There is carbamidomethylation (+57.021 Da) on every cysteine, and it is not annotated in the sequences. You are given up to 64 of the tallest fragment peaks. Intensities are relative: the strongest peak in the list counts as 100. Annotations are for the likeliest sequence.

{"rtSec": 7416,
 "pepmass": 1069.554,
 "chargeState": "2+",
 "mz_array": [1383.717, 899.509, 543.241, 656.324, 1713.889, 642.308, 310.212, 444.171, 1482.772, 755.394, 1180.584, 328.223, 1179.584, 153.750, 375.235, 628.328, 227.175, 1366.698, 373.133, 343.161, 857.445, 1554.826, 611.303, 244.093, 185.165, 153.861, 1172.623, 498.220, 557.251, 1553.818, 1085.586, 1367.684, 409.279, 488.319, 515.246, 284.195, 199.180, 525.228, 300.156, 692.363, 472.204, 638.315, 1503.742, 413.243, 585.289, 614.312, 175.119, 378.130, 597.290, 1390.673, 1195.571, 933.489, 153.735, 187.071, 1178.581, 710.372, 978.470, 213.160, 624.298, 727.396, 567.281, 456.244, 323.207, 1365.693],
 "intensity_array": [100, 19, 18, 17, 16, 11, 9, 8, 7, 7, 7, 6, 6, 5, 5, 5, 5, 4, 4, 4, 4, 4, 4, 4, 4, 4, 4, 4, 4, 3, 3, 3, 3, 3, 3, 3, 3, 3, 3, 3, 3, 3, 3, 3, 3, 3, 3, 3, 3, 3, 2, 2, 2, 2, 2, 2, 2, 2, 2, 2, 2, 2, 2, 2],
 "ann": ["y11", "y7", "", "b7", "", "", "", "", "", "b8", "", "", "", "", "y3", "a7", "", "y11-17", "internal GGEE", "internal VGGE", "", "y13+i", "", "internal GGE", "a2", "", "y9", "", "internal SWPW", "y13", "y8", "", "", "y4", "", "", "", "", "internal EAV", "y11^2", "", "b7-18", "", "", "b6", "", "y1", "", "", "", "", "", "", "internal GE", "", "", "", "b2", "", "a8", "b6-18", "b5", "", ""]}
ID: IVGGEEAVPNSWPWQLSLR
Estimated probability: 99%
Mods: none
Elemental formula: C98H148N26O28
Monoisotopic mass: 2137.0956 Da
Share of listed intensity explained: 57%
Bonds covered: 11 of 18
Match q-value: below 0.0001
Neutral mass: 2137.093 Da
Residues whose order the peaks leave open: I1-V2, G3-E5, P9-N10, P13-Q15, S17-L18

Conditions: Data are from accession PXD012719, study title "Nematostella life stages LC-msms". Source species: Nematostella vectensis. enzyme=trypsin. The mass spectrometer used was Q Exactive, with HCD as the fragmentation method.